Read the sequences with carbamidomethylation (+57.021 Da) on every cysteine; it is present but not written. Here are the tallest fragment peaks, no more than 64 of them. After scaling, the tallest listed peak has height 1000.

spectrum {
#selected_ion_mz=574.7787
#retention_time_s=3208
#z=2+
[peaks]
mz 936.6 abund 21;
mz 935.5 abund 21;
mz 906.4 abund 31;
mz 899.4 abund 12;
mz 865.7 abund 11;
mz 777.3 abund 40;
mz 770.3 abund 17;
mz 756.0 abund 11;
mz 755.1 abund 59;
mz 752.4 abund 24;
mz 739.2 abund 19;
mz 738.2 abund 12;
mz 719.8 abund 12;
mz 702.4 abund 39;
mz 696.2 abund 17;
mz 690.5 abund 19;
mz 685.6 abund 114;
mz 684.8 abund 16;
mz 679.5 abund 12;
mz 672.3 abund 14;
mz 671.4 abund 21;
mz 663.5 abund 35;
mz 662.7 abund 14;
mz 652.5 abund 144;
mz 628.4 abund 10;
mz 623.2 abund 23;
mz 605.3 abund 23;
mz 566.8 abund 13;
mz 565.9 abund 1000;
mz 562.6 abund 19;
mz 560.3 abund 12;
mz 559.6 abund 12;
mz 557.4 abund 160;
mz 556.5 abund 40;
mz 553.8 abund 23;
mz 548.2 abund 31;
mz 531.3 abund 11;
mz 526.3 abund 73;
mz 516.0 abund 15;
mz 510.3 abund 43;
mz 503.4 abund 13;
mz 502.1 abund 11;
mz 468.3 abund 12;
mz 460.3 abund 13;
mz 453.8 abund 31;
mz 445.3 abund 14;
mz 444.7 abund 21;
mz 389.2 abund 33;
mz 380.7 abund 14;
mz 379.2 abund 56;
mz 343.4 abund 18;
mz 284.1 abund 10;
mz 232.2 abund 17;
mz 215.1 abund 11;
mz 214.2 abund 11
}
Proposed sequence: ELENHFFGR (confidence 99%)
PTMs: none | Molecular formula: C52H73N15O15 | Theoretical neutral mass: 1147.5411 Da | Bond coverage: 6 of 8 | Measured neutral mass: 1147.543 Da
Peak assignments: prec-H2O++ 565.9, y4+ 526.3, y3+ 379.2, y8++ 510.3, y6+ 777.3, y5+ 663.5, y6++ 389.2, y7+ 906.4, y7++ 453.8, b6-H2O+ 752.4, b5-H2O+ 605.3, b5+ 623.2, y7-H2O++ 444.7

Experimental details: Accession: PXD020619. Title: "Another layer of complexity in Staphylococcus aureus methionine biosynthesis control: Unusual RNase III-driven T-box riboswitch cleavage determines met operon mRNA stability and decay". organism=Staphylococcus aureus subsp. aureus str. Newman. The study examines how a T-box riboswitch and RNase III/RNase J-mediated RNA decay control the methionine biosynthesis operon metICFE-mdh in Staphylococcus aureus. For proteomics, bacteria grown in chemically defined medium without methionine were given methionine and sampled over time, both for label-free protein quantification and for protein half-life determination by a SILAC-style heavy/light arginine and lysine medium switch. Sample conditions: strain: Newman; material: cells; medium: chemically defined medium without methionine; treatment: methionine addition after methionine deprivation; dose: 10 mM methionine; time: 240 min after methionine addition; method: Orbitrap Elite, label-free. Peptides were generated by digestion with trypsin. Dissociation method: CID. Fragment tolerance: 0.5 m/z.